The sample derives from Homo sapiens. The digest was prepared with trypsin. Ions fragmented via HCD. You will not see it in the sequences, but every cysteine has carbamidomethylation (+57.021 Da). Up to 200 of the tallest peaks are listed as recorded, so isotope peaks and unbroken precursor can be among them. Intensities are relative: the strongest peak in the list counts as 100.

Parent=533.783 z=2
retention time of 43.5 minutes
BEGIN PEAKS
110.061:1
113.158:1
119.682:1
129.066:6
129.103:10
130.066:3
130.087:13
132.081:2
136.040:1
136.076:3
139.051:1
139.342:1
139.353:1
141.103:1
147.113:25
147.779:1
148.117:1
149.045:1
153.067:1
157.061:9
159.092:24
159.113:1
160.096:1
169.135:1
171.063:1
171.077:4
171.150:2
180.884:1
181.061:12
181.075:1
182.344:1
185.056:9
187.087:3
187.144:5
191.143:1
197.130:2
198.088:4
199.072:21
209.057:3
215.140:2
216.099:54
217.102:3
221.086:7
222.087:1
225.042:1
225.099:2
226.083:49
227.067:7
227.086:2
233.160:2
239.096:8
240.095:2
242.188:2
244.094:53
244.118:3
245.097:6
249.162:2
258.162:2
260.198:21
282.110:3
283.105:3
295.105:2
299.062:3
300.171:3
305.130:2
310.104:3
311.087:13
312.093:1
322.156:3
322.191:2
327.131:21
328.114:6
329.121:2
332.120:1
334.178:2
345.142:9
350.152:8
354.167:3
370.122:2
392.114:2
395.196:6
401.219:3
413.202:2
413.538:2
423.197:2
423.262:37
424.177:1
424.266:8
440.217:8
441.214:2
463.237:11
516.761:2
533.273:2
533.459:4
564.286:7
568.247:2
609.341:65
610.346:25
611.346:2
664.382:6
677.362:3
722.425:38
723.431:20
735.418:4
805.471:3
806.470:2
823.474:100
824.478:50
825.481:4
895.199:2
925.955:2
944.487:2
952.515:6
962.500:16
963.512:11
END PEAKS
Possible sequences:
1) NETIWYLK (confidence 99%)
Mods: none
Elemental formula: C51H75N11O14
Monoisotopic mass: 1065.5495 Da
Matched intensity: 75%
Protein match: V-type proton ATPase subunit e 1 (ATP6V0E1, O15342)
Position in protein: 70-77
Taxon: Homo sapiens
Precursor neutral mass: 1065.551 Da
Order taken from the database: none
Peak identities:
m/z 129.103: y1-H2O+
m/z 130.087: y1-NH3+
m/z 136.076: immonium Y
m/z 147.113: y1+
m/z 148.117: y1+ isotope
m/z 159.092: immonium W
m/z 160.096: immonium W isotope
m/z 187.144: internal-TI-CO
m/z 197.130: internal-TI-H2O
m/z 215.140: internal-TI
m/z 216.099: a2+
m/z 217.102: a2+ isotope
m/z 226.083: b2-H2O+
m/z 227.067: b2-NH3+
m/z 227.086: b2-H2O+ isotope
m/z 242.188: y2-H2O+
m/z 244.094: b2+
m/z 245.097: b2+ isotope
m/z 260.198: y2+
m/z 300.171: internal-IW
m/z 322.156: internal-WY-CO
m/z 327.131: b3-H2O+
m/z 328.114: b3-NH3+
m/z 329.121: b3-NH3+ isotope
m/z 345.142: b3+
m/z 350.152: internal-WY
m/z 401.219: internal-TIW
m/z 423.262: y3+
m/z 424.266: y3+ isotope
m/z 440.217: b4-H2O+
m/z 463.237: internal-IWY
m/z 564.286: internal-TIWY
m/z 609.341: y4+
m/z 610.346: y4+ isotope
m/z 611.346: y4+ 2nd isotope
m/z 722.425: y5+
m/z 723.431: y5+ isotope
m/z 805.471: y6-H2O+
m/z 806.470: y6-H2O+ isotope
m/z 823.474: y6+
m/z 824.478: y6+ isotope
m/z 825.481: y6+ 2nd isotope
m/z 952.515: y7+